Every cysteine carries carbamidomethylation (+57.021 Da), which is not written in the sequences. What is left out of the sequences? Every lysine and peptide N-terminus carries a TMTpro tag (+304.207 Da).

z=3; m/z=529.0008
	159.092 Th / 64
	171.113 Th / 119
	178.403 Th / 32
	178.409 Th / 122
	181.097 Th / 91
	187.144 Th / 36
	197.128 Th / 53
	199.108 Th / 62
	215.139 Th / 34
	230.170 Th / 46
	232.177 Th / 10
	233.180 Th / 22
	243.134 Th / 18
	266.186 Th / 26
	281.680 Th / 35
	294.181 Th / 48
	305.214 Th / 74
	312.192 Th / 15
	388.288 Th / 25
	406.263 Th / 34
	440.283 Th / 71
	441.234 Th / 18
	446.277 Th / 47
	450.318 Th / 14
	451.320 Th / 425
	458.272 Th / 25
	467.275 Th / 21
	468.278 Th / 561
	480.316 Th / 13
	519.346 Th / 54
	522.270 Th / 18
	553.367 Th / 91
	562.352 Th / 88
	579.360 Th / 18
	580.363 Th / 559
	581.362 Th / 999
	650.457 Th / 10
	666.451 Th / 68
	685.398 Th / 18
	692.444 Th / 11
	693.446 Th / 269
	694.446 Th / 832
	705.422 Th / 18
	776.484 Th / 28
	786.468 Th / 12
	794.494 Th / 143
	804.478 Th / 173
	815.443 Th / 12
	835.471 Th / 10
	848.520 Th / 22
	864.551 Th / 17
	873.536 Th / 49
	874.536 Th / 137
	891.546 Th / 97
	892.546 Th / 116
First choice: YILPTLEK - 99%
Mods: only the fixed ones | Formula: C63[13C]14H127N11[15N]4O19 | Calculated monoisotopic mass: 1583.9784 Da | Share of listed intensity explained: 86% | Cleavages seen: 7 of 7 | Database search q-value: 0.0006 | Protein's organism: Homo sapiens | Neutral mass: 1583.981 Da | Order not shown by the fragments: none
Marked peaks:
| m/z | ion |
|---|---|
| 451.32 | y1 |
| 580.36 | y2 |
| 693.45 | y3 |
| 794.49 | y4 |
| 891.55 | y5 |
| 446.28 | y5 2+ |
| 468.28 | b1 |
| 581.36 | b2 |
| 694.45 | b3 |
| 892.55 | b5 |
| 562.35 | y2-H2O |
| 281.68 | y2-H2O 2+ |
| 776.48 | y4-H2O |
| 873.54 | y5-H2O |
| 874.54 | b5-H2O |
| 440.28 | a1 |
| 553.37 | a2 |
| 666.45 | a3 |
| 864.55 | a5 |
| 171.11 | internal PT-CO |
| 181.10 | internal PT-H2O |
| 187.14 | internal TL-CO |
| 197.13 | internal TL-H2O |
| 199.11 | internal PT |
| 215.14 | internal TL |
| 243.13 | internal LE |
| 294.18 | internal LPT-H2O |
| 312.19 | internal LPT |
| 441.23 | internal PTLE |
| 305.21 | cleaved tag |

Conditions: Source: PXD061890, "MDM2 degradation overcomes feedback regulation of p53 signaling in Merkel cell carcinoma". organism=Homo sapiens. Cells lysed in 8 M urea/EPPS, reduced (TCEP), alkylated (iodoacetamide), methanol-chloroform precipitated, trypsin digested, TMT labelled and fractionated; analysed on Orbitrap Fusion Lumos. Enzyme: trypsin. Precursors were fragmented using HCD; instrument: Orbitrap Fusion Lumos.